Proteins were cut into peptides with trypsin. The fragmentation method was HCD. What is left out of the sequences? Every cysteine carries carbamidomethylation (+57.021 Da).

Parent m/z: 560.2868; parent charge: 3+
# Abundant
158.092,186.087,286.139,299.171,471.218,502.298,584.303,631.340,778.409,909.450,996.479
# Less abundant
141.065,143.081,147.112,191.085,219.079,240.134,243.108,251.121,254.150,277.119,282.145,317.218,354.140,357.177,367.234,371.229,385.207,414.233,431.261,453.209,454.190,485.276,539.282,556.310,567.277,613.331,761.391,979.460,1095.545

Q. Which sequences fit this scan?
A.
- NAIGDIVSMFEANGLK (near certain)

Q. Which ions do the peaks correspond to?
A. 147.112 = y1, 158.092 = a2, 186.087 = b2, 191.085 = SM-CO internal, 219.079 = SM internal, 243.108 = ANG internal, 277.119 = FE internal, 282.145 = b3-NH3, 286.139 = IGD internal, 299.171 = b3, 317.218 = y3, 357.177 = AIGD internal, 385.207 = GDIV internal, 414.233 = y4-NH3, 431.261 = y4, 453.209 = b5-H2O, 454.190 = b5-NH3, 471.218 = b5, 485.276 = y5-NH3, 502.298 = y5, 556.310 = a6, 567.277 = b6-NH3, 584.303 = b6, 613.331 = y6-H2O, 631.340 = y6, 778.409 = y7, 909.450 = y8, 979.460 = y9-NH3, 996.479 = y9, 1095.545 = y10

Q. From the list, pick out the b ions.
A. b2, b3, b5 and b6.